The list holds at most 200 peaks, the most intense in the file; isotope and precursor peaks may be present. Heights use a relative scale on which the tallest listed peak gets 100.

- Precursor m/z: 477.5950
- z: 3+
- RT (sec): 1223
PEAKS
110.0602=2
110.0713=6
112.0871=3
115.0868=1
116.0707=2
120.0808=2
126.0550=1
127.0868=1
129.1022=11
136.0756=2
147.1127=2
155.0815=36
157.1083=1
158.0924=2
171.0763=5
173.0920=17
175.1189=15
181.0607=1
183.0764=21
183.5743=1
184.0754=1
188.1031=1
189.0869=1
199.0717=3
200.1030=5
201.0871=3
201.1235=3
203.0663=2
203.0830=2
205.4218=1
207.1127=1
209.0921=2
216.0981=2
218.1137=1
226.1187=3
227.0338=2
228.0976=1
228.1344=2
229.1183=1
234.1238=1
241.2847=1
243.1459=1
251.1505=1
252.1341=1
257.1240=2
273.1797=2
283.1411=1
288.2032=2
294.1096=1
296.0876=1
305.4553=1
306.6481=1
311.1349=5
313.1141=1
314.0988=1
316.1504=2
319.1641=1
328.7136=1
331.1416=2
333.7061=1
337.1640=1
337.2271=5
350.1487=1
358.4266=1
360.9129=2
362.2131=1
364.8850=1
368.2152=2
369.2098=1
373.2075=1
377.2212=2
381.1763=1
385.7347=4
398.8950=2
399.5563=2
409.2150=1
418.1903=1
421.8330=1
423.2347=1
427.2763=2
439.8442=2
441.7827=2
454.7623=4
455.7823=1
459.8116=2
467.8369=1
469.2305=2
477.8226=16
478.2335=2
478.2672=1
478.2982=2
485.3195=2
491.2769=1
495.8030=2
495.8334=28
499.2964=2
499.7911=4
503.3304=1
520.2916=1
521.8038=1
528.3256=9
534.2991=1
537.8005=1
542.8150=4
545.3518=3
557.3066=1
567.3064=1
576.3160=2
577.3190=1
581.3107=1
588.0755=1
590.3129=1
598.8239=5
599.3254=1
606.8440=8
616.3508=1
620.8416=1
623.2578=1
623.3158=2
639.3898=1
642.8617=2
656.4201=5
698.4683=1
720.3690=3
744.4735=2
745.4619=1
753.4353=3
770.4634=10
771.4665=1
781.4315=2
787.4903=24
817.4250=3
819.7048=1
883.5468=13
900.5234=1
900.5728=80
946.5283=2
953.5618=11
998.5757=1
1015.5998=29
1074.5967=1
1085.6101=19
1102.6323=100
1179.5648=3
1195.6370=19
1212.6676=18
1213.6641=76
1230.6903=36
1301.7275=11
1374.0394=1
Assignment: EAQSDLNKTRLR
Estimated probability: 99%
Runners-up: none found
Monoisotopic mass: 1429.7637 Da; Error: -0.4 ppm; Backbone bonds with an ion: 10 of 11; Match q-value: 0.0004; Source protein: E3 ubiquitin-protein ligase BRE1A (RNF20, Q5VTR2); Location: 503-514
What each peak is:
| m/z | ion |
|---|---|
| 1102.6323 | y9 |
| 900.5728 | y7 |
| 1213.6641 | y10-NH3 |
| 1230.6903 | y10 |
| 1015.5998 | y8 |
| 787.4903 | y6 |
| 183.0764 | b2-H2O |
| 1085.6101 | y9-NH3 |
| 173.0920 | a2 |
| 175.1189 | y1 |
| 883.5468 | y7-NH3 |
| 1301.7275 | y11 |
| 770.4634 | y6-NH3 |
| 528.3256 | y4-NH3 |
| 606.8440 | y10-H2O 2+ |
| 656.4201 | y5-NH3 |
| 200.1030 | AQ internal |
| 311.1349 | b3-H2O |
| 337.2271 | y5 2+ |
| 542.8150 | y9-H2O 2+ |
| 385.7347 | y6-NH3 2+ |
| 499.7911 | y8-NH3 2+ |
| 201.1235 | DL-CO internal |
| 201.0871 | b2 |
| 112.0871 | Imm-R-NH3 |
| 545.3518 | y4 |
| 273.1797 | y4 2+ |
| 368.2152 | y9 3+ |
| 203.0663 | SD internal |
| 427.2763 | y3-NH3 |
| 288.2032 | y2 |
| 228.1344 | LN internal |
| 316.1504 | SDL internal |
| 158.0924 | y1-NH3 |
| 216.0981 | QS internal |
| 441.7827 | y7-H2O 2+ |
| 499.2964 | y8-H2O 2+ |
| 998.5757 | y8-NH3 |
| 243.1459 | NK internal |
| 157.1083 | y1-H2O |
| 328.7136 | y5-NH3 2+ |
| 229.1183 | DL internal |
| 188.1031 | QS-CO internal |
| 771.4665 | y6-NH3 isotope |

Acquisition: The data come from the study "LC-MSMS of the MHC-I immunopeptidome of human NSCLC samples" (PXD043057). Sample organism: Homo sapiens. Recorded for this sample: material: lung tumor tissue; clinical group: non-small cell lung carcinoma; extract: MHC class I immunoprecipitation (W6/32), eluted peptides. No protease digestion was performed before the peptides were measured. Run on orbitrap.